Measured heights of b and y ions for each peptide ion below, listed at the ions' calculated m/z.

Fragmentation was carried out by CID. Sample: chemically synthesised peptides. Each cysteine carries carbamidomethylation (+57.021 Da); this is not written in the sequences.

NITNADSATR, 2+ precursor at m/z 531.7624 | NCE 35
228.134/19(b2)  276.167/5(y2)  329.182/5(b3)  347.204/3(y3)
418.199/5(y8++)  434.236/6(y4)  443.225/5(b4)  474.741/3(y9++)
514.262/35(b5)  549.263/12(y5)  620.300/5(y6)  629.289/2(b6)
716.321/1(b7)  734.343/21(y7)  787.358/1(b8)  835.390/100(y8)
888.406/2(b9)

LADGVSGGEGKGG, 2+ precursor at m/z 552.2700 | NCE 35
185.128/6(b2)  261.156/3(y3)  300.155/10(b3)  318.177/9(y4)
324.651/4(y8++)  357.177/5(b4)  447.220/4(y5)  456.245/37(b5)
460.209/10(y11++)  486.243/8(b11++)  495.728/7(y12++)  504.241/11(y6)
514.754/13(b12++)  543.277/27(b6)  561.263/19(y7)  600.299/11(b7)
648.295/100(y8)  657.320/10(b8)  747.363/7(y9)  786.363/10(b9)
804.385/14(y10)  843.384/12(b10)  919.412/36(y11)  971.479/6(b11)
990.449/4(y12)

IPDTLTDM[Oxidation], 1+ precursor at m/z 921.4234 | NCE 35
281.080/2(y2)  326.171/2(b3)  382.128/4(y3)  427.219/15(b4)
495.212/10(y4)  540.303/23(b5)  596.260/10(y5)  641.350/11(b6)
711.287/3(y6)  756.377/100(b7)  808.339/24(y7)

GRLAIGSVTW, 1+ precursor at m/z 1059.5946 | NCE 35
327.214/7(b3)  398.251/7(b4)  511.335/13(b5)  549.267/7(y5)
568.357/10(b6)  655.389/20(b7)  662.351/10(y6)  733.388/3(y7)
754.457/20(b8)  855.505/100(b9)  1002.573/7(y9)

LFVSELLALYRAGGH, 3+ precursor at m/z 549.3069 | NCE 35
261.160/12(b2)  360.228/3(b3)  387.206/2(y7++)  422.725/4(y8++)
479.267/4(y9++)  535.809/2(y10++)  600.330/5(y11++)  643.846/34(y12++)
653.382/1(b11++)  693.380/100(y13++)  766.915/7(y14++)

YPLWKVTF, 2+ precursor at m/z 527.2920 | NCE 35
166.086/28(y1)  261.123/4(b2)  267.134/2(y2)  374.207/2(b3)
394.229/3(b6++)  397.234/4(y6++)  444.753/100(b7++)  445.760/45(y7++)
494.297/2(y4)  560.287/2(b4)  680.377/4(y5)  787.450/2(b6)
793.461/6(y6)  888.498/56(b7)  890.513/2(y7)

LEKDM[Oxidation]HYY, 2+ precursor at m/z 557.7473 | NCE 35
182.081/4(y1)  243.134/9(b2)  345.145/18(y2)  371.229/5(b3)
372.637/2(y5++)  385.679/6(b6++)  436.684/29(y6++)  467.210/100(b7++)
482.203/4(y3)  486.256/97(b4)  501.205/10(y7++)  629.239/12(y4)
633.291/2(b5)  744.266/13(y5)  770.350/28(b6)  872.361/24(y6)
933.413/5(b7)  1001.403/3(y7)